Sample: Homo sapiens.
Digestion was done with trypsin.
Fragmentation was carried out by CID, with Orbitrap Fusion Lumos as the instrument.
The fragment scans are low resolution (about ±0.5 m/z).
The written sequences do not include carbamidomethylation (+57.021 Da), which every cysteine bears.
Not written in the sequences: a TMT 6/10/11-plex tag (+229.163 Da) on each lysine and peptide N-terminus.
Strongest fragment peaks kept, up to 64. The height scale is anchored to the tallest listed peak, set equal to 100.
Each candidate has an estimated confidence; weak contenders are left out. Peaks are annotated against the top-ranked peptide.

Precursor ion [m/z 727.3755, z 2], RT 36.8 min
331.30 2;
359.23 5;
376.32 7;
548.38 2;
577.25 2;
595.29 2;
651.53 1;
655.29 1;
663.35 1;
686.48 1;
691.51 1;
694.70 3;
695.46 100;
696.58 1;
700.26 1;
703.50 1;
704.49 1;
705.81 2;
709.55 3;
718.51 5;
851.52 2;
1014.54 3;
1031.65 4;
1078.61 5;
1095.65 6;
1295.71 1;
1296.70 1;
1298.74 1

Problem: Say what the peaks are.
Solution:
ion	m/z
y1	376.32
y7	1095.65
y7^2	548.38
a1	331.30
precursor-H2O^2	718.51

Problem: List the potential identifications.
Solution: EPM(ox)SICDK, 95%

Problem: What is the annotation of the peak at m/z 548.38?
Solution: m/z 548.38 represents y7^2, namely the last 7 residues (PMSICDK), charge 2+.